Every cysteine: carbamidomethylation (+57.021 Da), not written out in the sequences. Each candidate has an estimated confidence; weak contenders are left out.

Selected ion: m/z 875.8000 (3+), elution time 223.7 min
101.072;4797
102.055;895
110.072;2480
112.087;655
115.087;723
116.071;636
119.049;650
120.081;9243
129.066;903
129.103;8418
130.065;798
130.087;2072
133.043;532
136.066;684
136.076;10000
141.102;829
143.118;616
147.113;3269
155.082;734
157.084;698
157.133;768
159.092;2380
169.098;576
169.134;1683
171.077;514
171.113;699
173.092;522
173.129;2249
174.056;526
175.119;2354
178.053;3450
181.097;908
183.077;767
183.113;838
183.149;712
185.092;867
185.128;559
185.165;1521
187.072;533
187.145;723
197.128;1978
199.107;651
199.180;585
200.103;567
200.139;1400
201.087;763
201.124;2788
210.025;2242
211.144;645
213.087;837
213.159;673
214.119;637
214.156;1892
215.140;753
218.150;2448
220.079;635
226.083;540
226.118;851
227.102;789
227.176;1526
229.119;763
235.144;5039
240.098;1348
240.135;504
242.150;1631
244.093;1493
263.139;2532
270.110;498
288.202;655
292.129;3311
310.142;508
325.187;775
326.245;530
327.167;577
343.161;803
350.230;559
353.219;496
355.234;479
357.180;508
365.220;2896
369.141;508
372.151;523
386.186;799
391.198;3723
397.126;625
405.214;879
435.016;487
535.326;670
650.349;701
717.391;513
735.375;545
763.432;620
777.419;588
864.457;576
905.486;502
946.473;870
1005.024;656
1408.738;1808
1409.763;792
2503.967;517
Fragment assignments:
147.113  y1 +K
218.150  y2 +A
365.220  y3 +F
183.113  y3^2
535.326  y5 +AV
650.349  y6 +D
763.432  y7 +L
263.139  b2 +VY
391.198  b3 +Q
129.103  y1-18
130.087  y1-17
200.139  y2-18
201.124  y2-17
946.473  y16-17^2
235.144  a2
326.245  LLV internal
343.161  VNE internal
355.234  QLL internal
372.151  NEQ internal
386.186  PCK internal
405.214  YQL internal
101.072  Q immonium
102.055  E immonium
120.081  F immonium
133.043  C(cam) immonium
136.076  Y immonium
Proposed sequence: VYQLLVNEQEPCKFLLDAVFAK isolated at M+1 85%; else anything else 15%
Modified residues: only the fixed ones | Chemical formula: C122H190N28O34S | Explained intensity: 49% | Protein's organism: Homo sapiens | Neutral mass: 2624.378 Da (M+1 peak) | Stretches of unproven order: V1-Y2, L4-L15, A18-V19

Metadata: Sample origin: Homo sapiens. Conditions of this sample: material: peripheral blood mononuclear cells; treatment: untreated control; extract: cytoplasmic proteins; method: LC-MS/MS, Q Exactive. Digestion: trypsin. MS2 fragmentation method: HCD.